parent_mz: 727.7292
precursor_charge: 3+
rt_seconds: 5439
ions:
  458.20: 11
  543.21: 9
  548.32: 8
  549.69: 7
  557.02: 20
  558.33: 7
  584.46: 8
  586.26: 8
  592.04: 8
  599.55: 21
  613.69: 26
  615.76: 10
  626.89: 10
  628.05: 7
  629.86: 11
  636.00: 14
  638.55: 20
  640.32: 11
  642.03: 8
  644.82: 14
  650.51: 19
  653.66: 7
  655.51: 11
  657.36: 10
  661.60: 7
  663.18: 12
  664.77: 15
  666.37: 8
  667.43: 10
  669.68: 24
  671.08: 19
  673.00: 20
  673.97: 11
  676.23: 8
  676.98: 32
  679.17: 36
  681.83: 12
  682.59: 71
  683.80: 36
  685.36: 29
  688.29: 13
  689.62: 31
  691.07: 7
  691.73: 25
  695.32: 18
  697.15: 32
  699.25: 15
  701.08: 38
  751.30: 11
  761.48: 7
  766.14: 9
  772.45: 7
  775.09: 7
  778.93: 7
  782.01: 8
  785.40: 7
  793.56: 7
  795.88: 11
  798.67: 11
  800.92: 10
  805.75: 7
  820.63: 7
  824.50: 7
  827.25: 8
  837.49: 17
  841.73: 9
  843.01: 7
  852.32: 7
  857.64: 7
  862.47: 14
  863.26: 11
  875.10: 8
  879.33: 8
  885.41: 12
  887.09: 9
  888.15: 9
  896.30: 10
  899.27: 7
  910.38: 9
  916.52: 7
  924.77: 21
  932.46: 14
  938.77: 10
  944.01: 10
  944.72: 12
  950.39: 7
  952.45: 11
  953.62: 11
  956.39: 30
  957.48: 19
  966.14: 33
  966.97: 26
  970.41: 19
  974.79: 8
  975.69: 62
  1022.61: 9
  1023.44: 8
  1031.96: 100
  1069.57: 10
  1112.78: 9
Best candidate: DKTIKIWNIIGNC[+57.0215]KYTIT (very strong, 99%)
Mods: carbamidomethylation on C13
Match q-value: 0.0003
Taxon: Schizosaccharomyces pombe
Observed mass: 2180.166 Da
Peak identities: 458.20 -> b(4) | 557.02 -> b(9)++ | 586.26 -> b(5) | 592.04 -> y(10)++ | 642.03 -> b(11)++ | 689.62 -> y(17)+++ | 699.25 -> b(12)++ or b(6) | 778.93 -> b(13)++ | 785.40 -> y(6) | 798.67 -> y(13)++ | 843.01 -> b(14)++ | 862.47 -> y(14)++ | 885.41 -> b(7) | 924.77 -> b(15)++ | 956.39 -> y(8) | 957.48 -> y(8) iso1 | 966.14 -> b(16)-H2O++ | 1031.96 -> b(17)++ | 1069.57 -> y(9) | 1112.78 -> b(9)

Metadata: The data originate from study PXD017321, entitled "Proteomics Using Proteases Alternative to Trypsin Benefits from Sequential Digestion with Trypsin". The sample was obtained from Schizosaccharomyces pombe OY26. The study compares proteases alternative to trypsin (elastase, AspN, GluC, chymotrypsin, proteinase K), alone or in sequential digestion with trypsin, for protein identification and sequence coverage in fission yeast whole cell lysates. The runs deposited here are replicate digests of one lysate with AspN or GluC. Proteolytic enzyme: Asp-N. Data were collected with CID fragmentation on LTQ Orbitrap Elite. The fragment scans are low resolution (about ±0.5 m/z).